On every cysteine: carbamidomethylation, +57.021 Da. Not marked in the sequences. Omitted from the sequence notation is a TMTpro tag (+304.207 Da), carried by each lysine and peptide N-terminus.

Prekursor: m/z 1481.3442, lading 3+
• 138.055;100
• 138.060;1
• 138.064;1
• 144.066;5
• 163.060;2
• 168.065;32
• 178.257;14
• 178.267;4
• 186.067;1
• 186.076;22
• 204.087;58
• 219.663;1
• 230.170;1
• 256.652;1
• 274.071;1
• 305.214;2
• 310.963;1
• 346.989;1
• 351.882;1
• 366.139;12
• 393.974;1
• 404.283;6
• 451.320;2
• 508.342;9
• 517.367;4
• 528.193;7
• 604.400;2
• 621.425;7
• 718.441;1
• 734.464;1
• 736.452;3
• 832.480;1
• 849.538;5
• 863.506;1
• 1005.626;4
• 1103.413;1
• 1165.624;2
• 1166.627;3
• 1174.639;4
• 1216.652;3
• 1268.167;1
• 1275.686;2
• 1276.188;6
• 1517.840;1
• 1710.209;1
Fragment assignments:
  451.320 y1 +K
  508.342 y2 +G
  621.425 y3 +I
  736.452 y4 +D
  849.538 y5 +L
  1005.626 y7 +GV
  404.283 b1 +V
  517.367 b2 +I
  604.400 b3 +S
  718.441 b4 +N
  832.480 b5 +N
  138.055 HexNAc fragment oxonium
  144.066 HexNAc fragment oxonium
  168.065 HexNAc-2H2O oxonium
  186.076 HexNAc-H2O oxonium
  204.087 HexNAc oxonium
  366.139 HexHexNAc oxonium
  528.193 Hex2HexNAc oxonium
  1174.639 Y0++
  1276.188 Y1++
  305.214 tag ion
Best hit: VISNNCTSYGVLDIGK carrying about 2093 Da of N-glycan of unsettled composition, taking the precursor as the M+1 isotope peak (0.90)
Measured neutral mass: 4441.011 Da

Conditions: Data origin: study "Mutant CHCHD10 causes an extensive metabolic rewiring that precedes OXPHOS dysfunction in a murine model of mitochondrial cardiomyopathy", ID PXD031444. The sample is from Mus musculus. The protein sample was treated with trypsin for digestion. Spectra were acquired by HCD fragmentation; the instrument was Orbitrap Fusion Lumos.